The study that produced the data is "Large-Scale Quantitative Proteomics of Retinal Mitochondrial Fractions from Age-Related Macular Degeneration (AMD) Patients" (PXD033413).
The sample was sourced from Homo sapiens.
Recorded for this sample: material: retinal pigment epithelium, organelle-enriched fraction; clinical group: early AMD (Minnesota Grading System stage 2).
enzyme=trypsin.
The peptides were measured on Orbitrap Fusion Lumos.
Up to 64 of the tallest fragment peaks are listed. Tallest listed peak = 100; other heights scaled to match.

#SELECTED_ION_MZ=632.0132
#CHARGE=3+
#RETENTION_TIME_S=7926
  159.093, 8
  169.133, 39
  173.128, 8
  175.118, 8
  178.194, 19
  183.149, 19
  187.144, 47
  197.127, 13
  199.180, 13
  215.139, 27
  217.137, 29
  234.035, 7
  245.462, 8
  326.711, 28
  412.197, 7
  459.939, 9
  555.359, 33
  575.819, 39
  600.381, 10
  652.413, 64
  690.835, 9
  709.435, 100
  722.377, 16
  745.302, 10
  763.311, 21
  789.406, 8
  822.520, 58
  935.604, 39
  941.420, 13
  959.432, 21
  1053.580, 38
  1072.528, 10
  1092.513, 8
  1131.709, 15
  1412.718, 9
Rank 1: TIVEC[+57.0215]C[+57.0215]PVLLGPPLLGR, almost certain
Modified residues: carbamidomethylation on C5 and carbamidomethylation on C6
Formula: C84H144N22O23S2
Monoisotopic mass: 1893.0216 Da
Precursor mass error: -2.0 ppm
Share of listed intensity explained: 60%
Measured neutral mass: 1893.018 Da
Cleavage: one end was not made by the enzyme
Order not fixed by the main ion series: T1-I2, V3-C6, P7-V8, P13-G16
Assigned peaks: 175.12 [y1]; 187.14 [a2]; 197.13 [b2-H2O]; 215.14 [b2]; 326.71 [y6++]; 555.36 [y5]; 652.41 [y6]; 709.44 [y7]; 745.30 [b6-H2O]; 763.31 [b6]; 822.52 [y8]; 935.60 [y9]; 941.42 [b8-H2O]; 959.43 [b8]